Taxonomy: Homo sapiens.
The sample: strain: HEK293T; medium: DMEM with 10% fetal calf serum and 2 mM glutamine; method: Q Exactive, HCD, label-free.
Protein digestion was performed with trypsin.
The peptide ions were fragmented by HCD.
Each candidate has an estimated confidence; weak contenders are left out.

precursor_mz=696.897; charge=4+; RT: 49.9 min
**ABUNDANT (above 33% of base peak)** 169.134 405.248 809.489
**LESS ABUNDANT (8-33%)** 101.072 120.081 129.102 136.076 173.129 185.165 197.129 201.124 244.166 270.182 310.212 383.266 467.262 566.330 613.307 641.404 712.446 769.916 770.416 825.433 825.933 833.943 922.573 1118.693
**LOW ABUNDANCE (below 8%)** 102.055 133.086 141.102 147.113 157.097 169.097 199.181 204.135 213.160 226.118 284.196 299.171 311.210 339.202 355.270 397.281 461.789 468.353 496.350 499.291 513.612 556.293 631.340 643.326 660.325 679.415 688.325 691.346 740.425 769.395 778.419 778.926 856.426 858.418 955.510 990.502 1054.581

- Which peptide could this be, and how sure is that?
  VGILLDEASGVNKNQQPVLPAGLQVPK (firm, 99%)

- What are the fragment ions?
  y1 +K 147.113 | y2 +P 244.166 | y6 641.404 | y8 +PA 809.489 | y8++ 405.248 | y9 +L 922.573 | y9++ 461.789 | y11 +PV 1118.693 | b2 +VG 157.097 | b3 +I 270.182 | b4 +L 383.266 | b5 +L 496.350 | b7 +DE 740.425 | b10 +ASG 955.510 | b11 +V 1054.581 | b15++ 769.916 | b16++ +Q 833.943 | b16-NH3++ 825.433 | a2 129.102 | a4 355.270 | a5 468.353 | internal PA-CO 141.102 | internal PA 169.097 | internal PV-CO 169.134 | internal VL-CO 185.165 | internal PV 197.129 | internal VL 213.160 | internal QP 226.118 | internal GIL 284.196 | internal GLQ 299.171 | internal PVL 310.212 | internal LPAG 339.202 | internal GILL 397.281 | internal PAGLQ 467.262 | internal PAGLQV 566.330 | immonium Q 101.072 | immonium E 102.055 | b15++ iso1 770.416 | b16-NH3++ iso1 825.933

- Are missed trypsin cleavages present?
  n = 1; after K13.

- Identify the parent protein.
  Exosome complex component 10 (EXOSC10, Q01780), residues 124 to 150.